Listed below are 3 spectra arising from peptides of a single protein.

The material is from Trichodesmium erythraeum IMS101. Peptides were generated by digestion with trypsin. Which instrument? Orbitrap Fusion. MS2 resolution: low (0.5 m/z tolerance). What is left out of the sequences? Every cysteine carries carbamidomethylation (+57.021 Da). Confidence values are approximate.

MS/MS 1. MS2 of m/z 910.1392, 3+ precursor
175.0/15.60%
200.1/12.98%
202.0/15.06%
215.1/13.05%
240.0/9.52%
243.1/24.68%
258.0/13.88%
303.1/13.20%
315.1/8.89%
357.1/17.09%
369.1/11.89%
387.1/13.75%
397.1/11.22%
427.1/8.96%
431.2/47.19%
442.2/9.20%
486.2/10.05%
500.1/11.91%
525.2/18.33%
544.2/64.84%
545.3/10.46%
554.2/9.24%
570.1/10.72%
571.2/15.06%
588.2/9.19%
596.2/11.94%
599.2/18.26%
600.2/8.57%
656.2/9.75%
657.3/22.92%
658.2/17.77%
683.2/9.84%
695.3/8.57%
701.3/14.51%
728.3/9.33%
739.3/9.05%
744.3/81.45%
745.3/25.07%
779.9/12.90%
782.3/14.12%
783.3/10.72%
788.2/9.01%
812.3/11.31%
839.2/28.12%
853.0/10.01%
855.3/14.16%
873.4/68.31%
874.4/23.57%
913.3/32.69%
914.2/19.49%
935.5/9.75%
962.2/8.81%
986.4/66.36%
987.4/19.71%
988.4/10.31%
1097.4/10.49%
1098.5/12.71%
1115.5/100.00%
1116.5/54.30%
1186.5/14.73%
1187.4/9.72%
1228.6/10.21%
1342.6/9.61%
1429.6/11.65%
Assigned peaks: {"175.0": "y_1 +R", "303.1": "y_2 +Q", "431.2": "y_3 +Q", "544.2": "y_4 +I", "657.3": "y_5 +L", "744.3": "y_6 +S", "873.4": "y_7 +E", "986.4": "y_8 +I", "1115.5": "y_9 +E", "1228.6": "y_10 +I", "1342.6": "y_11 +N", "1429.6": "y_12 +S", "243.1": "b_2 +IE", "500.1": "b_4 +EQ", "599.2": "b_5 +V", "913.3": "b_8 +SNI", "1186.5": "b_11 +SEG", "1098.5": "y_9-NH3", "782.3": "b_7-H2O", "215.1": "a_2", "571.2": "a_5", "545.3": "y_4 M+1", "600.2": "b_5 M+1", "745.3": "y_6 M+1", "874.4": "y_7 M+1", "914.2": "b_8 M+1", "987.4": "y_8 M+1", "1116.5": "y_9 M+1", "1187.4": "b_11 M+1"}
Candidate: IEEQVSNISEGLSNIEIESLIQQR
Estimated probability: 99%

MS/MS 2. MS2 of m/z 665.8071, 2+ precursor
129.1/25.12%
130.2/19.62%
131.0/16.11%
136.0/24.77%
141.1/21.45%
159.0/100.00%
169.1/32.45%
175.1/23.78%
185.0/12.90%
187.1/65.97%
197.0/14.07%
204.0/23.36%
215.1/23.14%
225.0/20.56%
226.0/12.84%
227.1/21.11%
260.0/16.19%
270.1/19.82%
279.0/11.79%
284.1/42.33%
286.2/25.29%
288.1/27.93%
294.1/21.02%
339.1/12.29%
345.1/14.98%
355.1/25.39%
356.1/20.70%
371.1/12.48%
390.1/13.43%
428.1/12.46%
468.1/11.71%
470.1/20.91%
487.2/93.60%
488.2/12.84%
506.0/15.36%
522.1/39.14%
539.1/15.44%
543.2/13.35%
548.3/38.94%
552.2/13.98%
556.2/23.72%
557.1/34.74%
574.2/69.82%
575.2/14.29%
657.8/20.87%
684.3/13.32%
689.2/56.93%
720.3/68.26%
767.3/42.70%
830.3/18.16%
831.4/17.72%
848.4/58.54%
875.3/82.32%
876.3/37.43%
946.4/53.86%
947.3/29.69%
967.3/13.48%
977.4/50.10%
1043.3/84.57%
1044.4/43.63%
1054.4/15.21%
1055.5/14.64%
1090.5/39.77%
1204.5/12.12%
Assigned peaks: {"204.0": "y_2 +GK", "390.1": "y_3 +W", "487.2": "y_4 +P", "574.2": "y_5 +S", "689.2": "y_6 +D", "345.1": "y_6 2+", "875.3": "y_7 +W", "946.4": "y_8 +A", "1043.3": "y_9 +P", "522.1": "y_9 2+", "288.1": "b_3 +TGE", "129.1": "y_1-H2O", "556.2": "y_5-H2O", "270.1": "b_3-H2O", "260.0": "a_3", "428.1": "a_5", "488.2": "y_4 M+1", "575.2": "y_5 M+1", "876.3": "y_7 M+1", "947.3": "y_8 M+1", "1044.4": "y_9 M+1"}
Candidate: TGEPAWDSPWGK
Estimated probability: 99%

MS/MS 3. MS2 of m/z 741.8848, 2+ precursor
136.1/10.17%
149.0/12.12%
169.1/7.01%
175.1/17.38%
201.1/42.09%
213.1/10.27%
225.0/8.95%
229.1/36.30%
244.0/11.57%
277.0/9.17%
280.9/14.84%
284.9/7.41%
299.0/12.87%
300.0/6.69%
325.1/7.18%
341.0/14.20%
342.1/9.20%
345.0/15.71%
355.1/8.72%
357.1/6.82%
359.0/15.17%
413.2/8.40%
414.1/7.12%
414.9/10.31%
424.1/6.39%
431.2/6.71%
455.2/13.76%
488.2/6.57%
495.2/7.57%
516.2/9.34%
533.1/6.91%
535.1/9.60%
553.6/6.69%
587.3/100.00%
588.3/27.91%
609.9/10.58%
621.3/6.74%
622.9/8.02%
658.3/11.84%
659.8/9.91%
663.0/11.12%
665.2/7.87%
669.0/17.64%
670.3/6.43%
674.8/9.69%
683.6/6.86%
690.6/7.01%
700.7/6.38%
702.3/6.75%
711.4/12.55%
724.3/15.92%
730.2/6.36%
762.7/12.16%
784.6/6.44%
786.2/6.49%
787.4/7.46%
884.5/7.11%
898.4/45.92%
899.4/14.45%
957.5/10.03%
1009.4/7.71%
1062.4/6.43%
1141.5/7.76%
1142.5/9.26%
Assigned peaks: {"175.1": "y_1 +R", "587.3": "y_5", "702.3": "y_6 +D", "898.4": "y_8 +PV", "1141.5": "y_10 +DQ", "229.1": "b_2 +DL", "342.1": "b_3 +L", "1009.4": "y_9-NH3", "325.1": "b_3-NH3", "665.2": "b_6-NH3", "201.1": "a_2", "588.3": "y_5 M+1", "899.4": "y_8 M+1"}
Candidate: DLLDQPVDPMALR
Estimated probability: 99%

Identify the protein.
Cysteine--tRNA ligase (cysS, Q10XJ9).

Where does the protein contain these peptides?
TGEPAWDSPWGK (195-206), DLLDQPVDPMALR (285-297), IEEQVSNISEGLSNIEIESLIQQR (427-450).

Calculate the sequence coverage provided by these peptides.
Out of 489 residues, 49; that is 10%.